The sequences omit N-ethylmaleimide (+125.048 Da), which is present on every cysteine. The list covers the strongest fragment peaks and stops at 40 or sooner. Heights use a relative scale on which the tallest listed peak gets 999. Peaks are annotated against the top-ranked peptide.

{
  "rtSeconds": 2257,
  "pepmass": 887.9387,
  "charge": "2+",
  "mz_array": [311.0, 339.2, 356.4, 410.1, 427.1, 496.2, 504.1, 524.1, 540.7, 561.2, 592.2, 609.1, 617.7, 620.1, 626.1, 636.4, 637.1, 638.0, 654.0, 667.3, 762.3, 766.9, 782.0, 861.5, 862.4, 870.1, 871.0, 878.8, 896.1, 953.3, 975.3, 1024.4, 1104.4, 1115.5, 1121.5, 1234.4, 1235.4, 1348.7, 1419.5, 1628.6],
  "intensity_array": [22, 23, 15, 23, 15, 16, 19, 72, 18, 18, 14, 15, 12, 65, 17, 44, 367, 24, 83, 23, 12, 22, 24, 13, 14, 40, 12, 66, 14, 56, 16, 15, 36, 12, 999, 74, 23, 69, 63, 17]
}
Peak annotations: y5+ 504.1, y6+ +Y 667.3, y7+ +D 782.0, y9+ +GN 953.3, y11+ +PA 1121.5, y12+ +L 1234.4, y13+ +N 1348.7, y14+ +A 1419.5, y15++ +I 766.9, b4+ 427.1, b6+ +NL 654.0, y11-NH3+ 1104.4, b3-NH3+ 339.2, b4-NH3+ 410.1, b5-NH3+ 524.1, b6-NH3+ 637.1, b10-H2O+ 975.3, prec-H2O++ 878.8, b6-NH3+ 13C 638.0, y12+ 13C 1235.4
Plausible peptides:
* QNIANLPAGNDYSQAAK: 99%
Formula: C75H119N23O27
Precursor error: -1.0 ppm
Precursor neutral mass: 1773.863 Da
Order not shown by the fragments: Q1-N2, P7-A8, G9-N10, S13-K17

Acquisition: The digesting enzyme was trypsin. MS/MS on Orbitrap Fusion Lumos, fragmentation by CID. Fragments were measured at unit resolution, so match them within 0.5 m/z.